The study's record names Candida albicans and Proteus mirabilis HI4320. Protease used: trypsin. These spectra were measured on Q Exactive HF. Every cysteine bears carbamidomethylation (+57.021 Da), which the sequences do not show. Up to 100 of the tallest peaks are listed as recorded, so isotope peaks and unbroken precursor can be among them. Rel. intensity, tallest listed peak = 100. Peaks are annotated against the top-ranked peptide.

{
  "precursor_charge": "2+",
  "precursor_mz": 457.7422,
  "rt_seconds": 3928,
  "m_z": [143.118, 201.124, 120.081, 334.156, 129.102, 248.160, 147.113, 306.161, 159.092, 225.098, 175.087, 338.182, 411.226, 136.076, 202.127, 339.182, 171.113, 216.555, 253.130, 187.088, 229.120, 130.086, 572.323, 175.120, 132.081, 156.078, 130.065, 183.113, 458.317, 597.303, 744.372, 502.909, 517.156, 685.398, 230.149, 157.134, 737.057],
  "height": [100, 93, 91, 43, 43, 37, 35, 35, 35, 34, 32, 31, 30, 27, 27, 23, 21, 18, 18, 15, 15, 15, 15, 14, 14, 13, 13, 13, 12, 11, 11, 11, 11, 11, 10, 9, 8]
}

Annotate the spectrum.
147.11 → y1+
248.16 → y2+
411.23 → y3+
597.30 → y4+
744.37 → y5+
171.11 → b2+
129.10 → y1-H2O+
130.09 → y1-NH3+
230.15 → y2-H2O+
143.12 → a2+
306.16 → int. FW-CO
334.16 → int. FW
120.08 → imm(F)
136.08 → imm(Y)
159.09 → imm(W)

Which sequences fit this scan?
AVFWYTK (confidence 99%)